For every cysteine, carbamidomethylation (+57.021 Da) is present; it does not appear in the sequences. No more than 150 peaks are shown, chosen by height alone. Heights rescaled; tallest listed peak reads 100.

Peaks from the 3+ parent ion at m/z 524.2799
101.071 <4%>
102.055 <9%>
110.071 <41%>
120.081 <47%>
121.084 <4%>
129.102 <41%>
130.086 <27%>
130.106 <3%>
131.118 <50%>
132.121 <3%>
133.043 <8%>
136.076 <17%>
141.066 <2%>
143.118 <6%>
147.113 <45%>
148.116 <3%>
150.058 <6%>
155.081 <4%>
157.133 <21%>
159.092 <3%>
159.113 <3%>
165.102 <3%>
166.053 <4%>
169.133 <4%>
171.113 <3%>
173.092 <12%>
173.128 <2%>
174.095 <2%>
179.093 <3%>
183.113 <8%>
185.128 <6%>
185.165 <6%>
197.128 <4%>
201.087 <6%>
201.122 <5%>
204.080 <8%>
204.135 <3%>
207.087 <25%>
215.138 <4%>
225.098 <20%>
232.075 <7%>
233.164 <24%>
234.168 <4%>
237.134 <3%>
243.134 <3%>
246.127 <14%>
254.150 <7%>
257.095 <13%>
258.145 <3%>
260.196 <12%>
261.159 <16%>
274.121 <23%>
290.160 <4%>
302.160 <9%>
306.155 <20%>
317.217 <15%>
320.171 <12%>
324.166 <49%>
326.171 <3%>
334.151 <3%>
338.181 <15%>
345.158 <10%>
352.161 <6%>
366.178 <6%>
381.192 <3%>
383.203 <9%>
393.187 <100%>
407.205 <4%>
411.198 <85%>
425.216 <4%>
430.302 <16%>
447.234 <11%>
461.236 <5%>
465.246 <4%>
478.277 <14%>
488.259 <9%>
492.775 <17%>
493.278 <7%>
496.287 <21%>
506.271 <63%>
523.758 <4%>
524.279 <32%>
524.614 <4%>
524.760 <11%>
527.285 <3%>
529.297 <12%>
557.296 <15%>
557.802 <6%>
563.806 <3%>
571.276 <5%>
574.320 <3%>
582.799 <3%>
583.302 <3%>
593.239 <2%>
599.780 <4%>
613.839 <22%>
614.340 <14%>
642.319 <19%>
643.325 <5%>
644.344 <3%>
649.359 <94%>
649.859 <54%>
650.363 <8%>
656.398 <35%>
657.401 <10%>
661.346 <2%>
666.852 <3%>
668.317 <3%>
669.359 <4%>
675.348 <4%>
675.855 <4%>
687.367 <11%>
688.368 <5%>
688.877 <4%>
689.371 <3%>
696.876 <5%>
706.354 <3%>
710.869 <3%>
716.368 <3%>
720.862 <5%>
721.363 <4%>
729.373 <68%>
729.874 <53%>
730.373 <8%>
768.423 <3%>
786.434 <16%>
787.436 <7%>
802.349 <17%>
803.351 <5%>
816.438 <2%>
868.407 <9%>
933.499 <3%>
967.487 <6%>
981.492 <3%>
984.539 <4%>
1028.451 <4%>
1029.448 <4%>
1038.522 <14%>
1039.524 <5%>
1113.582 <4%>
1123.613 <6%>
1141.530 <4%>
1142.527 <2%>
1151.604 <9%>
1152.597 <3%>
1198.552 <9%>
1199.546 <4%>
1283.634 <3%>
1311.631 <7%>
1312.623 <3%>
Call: LCALEGRDPELGLK 0.99
Calculated mass: 1569.8185 Da
Error: -0.4 ppm
Share of listed intensity explained: 38%
Bond coverage: 10 of 13
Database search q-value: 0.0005
Termini: one end was not made by the enzyme
Residues the ladder does not order: G6-D8, P9-E10
Identified fragments: 102.06 immonium E, 129.10 y1-H2O+, 130.09 y1-NH3+, 130.11 y1-H2O+ iso1, 133.04 immonium C(cam), 147.11 y1+, 148.12 y1+ iso1, 159.11 y3++, 246.13 a2+, 260.20 y2+, 274.12 b2+, 317.22 y3+, 345.16 b3+, 430.30 y4+, 492.78 y9++, 493.28 y9++ iso1, 524.28 prec+++, 524.61 prec+++ iso1, 557.30 y10++, 557.80 y10++ iso1, 613.84 y11++, 614.34 y11++ iso1, 649.36 y12++, 649.86 y12++ iso1, 650.36 y12++ iso2, 656.40 y6+, 657.40 y6+ iso1, 720.86 y13-NH3++, 721.36 y13-NH3++ iso1, 729.37 y13++, 729.87 y13++ iso1, 730.37 y13++ iso2, 984.54 y9+, 1113.58 y10+, 1141.53 b10+, 1142.53 b10+ iso1, 1283.63 a12+, 1311.63 b12+, 1312.62 b12+ iso1

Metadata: Species of origin: Homo sapiens. Sample conditions: material: brain; extract: sarkosyl-insoluble fraction; clinical group: Parkinson's disease; method: label-free LC-MS/MS, Q Exactive Plus. The sample was digested using trypsin. Note that fragmentation was by HCD.